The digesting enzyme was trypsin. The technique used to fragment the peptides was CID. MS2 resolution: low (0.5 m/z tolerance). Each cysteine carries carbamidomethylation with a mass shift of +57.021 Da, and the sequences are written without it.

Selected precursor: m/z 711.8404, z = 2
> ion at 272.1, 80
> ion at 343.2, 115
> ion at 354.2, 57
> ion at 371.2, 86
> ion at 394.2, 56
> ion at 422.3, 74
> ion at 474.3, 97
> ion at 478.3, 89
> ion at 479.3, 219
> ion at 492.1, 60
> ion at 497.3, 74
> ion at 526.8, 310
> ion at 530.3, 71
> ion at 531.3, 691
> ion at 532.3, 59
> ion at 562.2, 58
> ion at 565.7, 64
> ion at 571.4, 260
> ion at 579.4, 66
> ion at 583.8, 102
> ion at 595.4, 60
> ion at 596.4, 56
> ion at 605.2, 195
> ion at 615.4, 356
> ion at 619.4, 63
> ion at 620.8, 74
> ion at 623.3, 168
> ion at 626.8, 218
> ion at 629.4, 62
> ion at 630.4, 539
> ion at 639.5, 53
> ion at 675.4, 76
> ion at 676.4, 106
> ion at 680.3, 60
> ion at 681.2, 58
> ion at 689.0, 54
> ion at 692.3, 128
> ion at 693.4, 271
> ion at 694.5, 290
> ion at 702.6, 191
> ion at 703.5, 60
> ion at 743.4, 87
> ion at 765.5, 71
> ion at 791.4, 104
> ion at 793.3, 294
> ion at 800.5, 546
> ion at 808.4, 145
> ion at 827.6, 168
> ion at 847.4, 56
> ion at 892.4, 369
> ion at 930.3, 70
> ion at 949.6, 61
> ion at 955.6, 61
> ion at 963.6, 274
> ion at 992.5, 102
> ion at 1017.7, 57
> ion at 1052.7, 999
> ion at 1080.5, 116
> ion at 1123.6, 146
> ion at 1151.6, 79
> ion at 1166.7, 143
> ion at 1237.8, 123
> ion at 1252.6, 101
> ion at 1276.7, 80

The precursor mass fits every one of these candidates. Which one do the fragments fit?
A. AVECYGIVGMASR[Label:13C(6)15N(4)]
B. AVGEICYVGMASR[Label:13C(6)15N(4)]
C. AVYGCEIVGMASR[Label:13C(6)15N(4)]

Choice A, AVECYGIVGMASR[Label:13C(6)15N(4)].

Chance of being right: 99%
Fragment assignments: 531.3: y5 | 800.5: y8 | 630.4: y6 | 892.4: b8 | 793.3: b7 | 963.6: y9 | 626.8: y11²⁺ | 605.2: b5-H2O | 623.3: b5 | 1123.6: y10 | 1080.5: b10 | 343.2: y3 | 676.4: y12²⁺ | 1252.6: y11 | 474.3: y4 | 743.4: y7 | 1151.6: b11 | 765.5: a7 | 949.6: b9 | 680.3: b6 | 595.4: a5 | 532.3: y5 iso1 | 562.2: y10²⁺